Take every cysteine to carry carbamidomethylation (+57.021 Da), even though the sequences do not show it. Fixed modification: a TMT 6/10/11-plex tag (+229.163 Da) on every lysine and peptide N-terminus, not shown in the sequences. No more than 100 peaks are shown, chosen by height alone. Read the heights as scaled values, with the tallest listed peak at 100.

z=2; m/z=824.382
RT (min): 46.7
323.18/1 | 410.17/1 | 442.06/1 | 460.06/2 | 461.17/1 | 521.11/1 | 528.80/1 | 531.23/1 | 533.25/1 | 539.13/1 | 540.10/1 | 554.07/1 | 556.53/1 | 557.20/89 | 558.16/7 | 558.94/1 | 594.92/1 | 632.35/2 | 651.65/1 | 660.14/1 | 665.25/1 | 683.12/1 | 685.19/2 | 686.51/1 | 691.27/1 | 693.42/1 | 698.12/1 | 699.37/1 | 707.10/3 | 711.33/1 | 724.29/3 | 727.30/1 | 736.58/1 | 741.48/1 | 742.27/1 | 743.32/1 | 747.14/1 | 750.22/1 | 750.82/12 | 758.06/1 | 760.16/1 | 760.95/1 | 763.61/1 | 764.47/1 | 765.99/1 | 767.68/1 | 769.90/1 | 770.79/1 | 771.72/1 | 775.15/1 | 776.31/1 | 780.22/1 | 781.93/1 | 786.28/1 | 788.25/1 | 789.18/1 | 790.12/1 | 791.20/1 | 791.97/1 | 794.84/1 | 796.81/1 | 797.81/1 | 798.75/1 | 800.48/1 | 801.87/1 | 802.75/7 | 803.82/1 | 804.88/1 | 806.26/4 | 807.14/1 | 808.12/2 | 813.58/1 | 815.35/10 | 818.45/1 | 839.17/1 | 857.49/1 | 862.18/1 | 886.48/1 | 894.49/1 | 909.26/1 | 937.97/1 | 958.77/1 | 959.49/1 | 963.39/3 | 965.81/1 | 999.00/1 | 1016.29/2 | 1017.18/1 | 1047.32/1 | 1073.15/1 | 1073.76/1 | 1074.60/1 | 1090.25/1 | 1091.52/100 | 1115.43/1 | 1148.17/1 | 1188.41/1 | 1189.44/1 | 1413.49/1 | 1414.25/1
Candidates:
* TSDVN(+0.98)DTQPPQSE (high, 85%)
* other (very low, 15%)
Mods: deamidation on N5; Molecular formula: C64[13C]4H107N16[15N]O30; Monoisotopic mass: 1646.7474 Da; Intensity explained: 78%; Backbone bonds with an ion: 4 of 12; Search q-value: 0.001; Residues whose order the peaks leave open: T1-V4, N5-T7, P9-S12
Annotated peaks: y5 at 557.20 | b4 at 632.35 | b7 at 963.39 | b8 at 1091.52 | b12²⁺ at 750.82 | precursor-H2O²⁺ at 815.35 | y5 iso1 at 558.16

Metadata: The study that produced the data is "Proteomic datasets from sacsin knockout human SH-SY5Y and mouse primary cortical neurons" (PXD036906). This one is from Mus musculus. Proteolysis: trypsin. Fragmentation mode: CID. Fragment m/z values are accurate only to about 0.5.